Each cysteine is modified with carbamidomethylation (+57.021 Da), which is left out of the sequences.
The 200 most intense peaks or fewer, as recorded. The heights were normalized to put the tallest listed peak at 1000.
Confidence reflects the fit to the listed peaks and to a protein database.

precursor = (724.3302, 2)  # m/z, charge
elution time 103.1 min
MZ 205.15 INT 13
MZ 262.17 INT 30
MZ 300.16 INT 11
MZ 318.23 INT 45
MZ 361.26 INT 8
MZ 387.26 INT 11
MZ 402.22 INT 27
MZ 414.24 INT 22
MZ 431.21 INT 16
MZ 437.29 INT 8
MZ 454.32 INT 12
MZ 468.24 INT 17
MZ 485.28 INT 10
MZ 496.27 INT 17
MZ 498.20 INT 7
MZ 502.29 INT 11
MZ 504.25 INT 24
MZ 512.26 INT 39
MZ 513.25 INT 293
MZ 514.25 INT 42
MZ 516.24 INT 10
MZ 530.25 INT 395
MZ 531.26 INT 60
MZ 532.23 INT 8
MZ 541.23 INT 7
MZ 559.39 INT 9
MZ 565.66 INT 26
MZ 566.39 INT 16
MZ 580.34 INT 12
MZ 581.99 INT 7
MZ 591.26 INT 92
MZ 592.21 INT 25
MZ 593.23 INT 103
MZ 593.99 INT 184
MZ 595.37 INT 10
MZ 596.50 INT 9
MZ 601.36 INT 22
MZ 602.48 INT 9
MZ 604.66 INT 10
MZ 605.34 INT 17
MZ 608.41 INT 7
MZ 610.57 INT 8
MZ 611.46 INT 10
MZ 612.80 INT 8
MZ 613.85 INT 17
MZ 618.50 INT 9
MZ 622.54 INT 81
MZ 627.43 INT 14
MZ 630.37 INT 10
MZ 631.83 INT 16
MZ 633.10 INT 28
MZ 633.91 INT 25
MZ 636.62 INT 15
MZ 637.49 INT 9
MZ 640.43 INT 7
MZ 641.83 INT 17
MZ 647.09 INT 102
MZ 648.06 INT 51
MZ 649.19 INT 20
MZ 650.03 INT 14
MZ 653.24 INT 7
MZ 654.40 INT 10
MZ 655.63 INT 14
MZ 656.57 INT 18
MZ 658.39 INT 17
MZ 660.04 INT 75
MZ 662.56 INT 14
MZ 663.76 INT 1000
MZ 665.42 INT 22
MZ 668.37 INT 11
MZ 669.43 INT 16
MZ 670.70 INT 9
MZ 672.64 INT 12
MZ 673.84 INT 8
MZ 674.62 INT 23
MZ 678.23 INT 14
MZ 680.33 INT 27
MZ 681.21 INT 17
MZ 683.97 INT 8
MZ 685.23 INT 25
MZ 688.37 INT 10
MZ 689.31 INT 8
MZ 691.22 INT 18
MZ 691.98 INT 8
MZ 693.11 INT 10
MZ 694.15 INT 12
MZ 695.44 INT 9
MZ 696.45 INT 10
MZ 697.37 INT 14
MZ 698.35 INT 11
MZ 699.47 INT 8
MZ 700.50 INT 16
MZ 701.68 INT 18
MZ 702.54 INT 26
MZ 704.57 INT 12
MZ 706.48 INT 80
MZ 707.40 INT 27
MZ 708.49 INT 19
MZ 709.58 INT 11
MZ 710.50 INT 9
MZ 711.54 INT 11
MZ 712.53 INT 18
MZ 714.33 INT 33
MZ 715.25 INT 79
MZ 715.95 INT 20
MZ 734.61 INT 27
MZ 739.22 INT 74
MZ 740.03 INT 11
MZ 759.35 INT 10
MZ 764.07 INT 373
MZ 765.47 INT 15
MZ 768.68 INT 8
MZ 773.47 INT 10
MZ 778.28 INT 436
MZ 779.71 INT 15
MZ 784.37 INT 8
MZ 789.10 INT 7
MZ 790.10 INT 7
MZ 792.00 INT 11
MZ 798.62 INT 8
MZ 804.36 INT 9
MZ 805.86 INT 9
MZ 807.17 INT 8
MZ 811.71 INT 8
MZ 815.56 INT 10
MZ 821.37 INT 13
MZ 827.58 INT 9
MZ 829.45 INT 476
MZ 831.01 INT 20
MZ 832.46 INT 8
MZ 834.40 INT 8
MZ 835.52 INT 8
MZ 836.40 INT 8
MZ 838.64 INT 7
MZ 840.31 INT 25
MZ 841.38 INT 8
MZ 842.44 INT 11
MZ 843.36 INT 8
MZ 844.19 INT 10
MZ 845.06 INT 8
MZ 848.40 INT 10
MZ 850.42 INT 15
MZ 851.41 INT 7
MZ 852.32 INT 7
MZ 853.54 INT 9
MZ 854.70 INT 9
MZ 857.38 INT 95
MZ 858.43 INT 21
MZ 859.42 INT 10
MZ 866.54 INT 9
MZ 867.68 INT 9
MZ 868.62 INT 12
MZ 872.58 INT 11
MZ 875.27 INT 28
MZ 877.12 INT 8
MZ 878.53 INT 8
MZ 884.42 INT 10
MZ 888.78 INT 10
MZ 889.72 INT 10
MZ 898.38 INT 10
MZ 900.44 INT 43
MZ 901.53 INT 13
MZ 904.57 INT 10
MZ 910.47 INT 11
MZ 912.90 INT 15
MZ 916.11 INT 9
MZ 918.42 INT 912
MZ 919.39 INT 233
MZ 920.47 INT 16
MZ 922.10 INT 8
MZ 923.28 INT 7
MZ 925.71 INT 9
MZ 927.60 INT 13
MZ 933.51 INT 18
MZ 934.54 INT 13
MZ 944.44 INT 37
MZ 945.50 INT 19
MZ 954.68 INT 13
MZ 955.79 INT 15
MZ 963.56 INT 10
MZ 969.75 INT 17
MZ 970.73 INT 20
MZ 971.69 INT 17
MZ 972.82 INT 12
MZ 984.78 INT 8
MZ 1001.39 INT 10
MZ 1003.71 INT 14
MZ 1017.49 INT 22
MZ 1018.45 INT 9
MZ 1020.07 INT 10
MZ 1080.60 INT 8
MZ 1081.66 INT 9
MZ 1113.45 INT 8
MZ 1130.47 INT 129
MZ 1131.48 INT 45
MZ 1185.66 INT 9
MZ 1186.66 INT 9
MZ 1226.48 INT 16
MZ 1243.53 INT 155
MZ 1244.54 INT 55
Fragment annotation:
318.23 → y2+ +LW
504.25 → y4+ +GE
591.26 → y5+ +S
918.42 → y8+ +PTE
1017.49 → y9+ +V
530.25 → b5+
857.38 → b8+ +PTE
944.44 → b9+ +S
1130.47 → b11+ +GE
1243.53 → b12+ +L
900.44 → y8-H2O+
414.24 → b4-NH3+
512.26 → b5-H2O+
513.25 → b5-NH3+
840.31 → b8-NH3+
514.25 → b5-NH3+ 13C
531.26 → b5+ 13C
592.21 → y5+ 13C
841.38 → b8-NH3+ 13C
858.43 → b8+ 13C
901.53 → y8-H2O+ 13C
919.39 → y8+ 13C
945.50 → b9+ 13C
1018.45 → y9+ 13C
Peptide: QGMNVPTESGELW (confident)
Mods: none
Formula: C62H94N16O22S
Error: +0.6 ppm
Intensity explained: 34%
Source protein: Pepsin A-5 (PGA5, P0DJD9)
Observed mass: 1446.646 Da

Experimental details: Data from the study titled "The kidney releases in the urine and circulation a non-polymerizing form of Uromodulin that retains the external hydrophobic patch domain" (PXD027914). The sample originates from Homo sapiens. Sample details: method: Orbitrap Fusion Lumos, chymotrypsin digest, CID. The sample was digested using chymotrypsin. Fragmentation mode: CID. Fragment tolerance: 0.5 m/z.